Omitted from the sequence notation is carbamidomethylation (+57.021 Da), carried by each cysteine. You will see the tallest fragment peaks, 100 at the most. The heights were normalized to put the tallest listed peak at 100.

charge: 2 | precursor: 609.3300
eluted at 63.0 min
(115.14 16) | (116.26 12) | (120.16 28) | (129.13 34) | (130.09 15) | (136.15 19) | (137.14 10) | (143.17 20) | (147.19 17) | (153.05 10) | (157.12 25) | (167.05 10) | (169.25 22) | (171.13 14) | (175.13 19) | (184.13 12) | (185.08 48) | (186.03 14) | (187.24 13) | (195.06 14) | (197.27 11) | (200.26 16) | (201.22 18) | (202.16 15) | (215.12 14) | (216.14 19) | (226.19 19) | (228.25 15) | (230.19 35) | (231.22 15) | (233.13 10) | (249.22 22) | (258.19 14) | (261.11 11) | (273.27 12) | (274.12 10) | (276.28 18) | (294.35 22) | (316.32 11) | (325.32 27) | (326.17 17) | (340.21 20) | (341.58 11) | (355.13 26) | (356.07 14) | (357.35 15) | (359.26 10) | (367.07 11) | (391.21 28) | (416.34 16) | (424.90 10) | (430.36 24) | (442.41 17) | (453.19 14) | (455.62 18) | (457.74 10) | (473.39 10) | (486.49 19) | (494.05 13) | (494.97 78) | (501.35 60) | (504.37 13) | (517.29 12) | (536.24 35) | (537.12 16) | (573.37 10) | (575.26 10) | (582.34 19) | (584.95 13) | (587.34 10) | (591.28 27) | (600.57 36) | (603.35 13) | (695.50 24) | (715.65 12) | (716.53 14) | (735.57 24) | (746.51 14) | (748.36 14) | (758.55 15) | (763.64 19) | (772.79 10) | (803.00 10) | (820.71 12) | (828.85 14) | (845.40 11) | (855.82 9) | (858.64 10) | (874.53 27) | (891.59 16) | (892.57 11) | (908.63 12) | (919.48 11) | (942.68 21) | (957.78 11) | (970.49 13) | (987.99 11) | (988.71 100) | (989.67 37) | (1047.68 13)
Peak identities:
120.16,imm F
129.13,b2
147.19,y1
230.19,b3
294.35,y2
494.97,y8 2+
536.24,y4
537.12,y4 13C
600.57,parent-H2O 2+
763.64,y6
891.59,y7
892.57,y7 13C
988.71,y8
989.67,y8 13C
Leading candidate: GATPQNIEIFK
Confidence: 99%
Alternative assignments: none close
PTMs: none
Formula: C55H88N14O17
Error: +0.2 ppm
Share of listed intensity explained: 26%
Bond coverage: 7 of 10
From protein: Copper-binding protein MbnP-like domain-containing protein (DR_A0302, Q9RYL0)
Stretches of unproven order: G1-A2, N6-I7, E8-I9

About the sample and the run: Enzymatic digestion was performed using trypsin. Peptides were fragmented with HCD. Expect fragment mass errors of up to 0.5 m/z.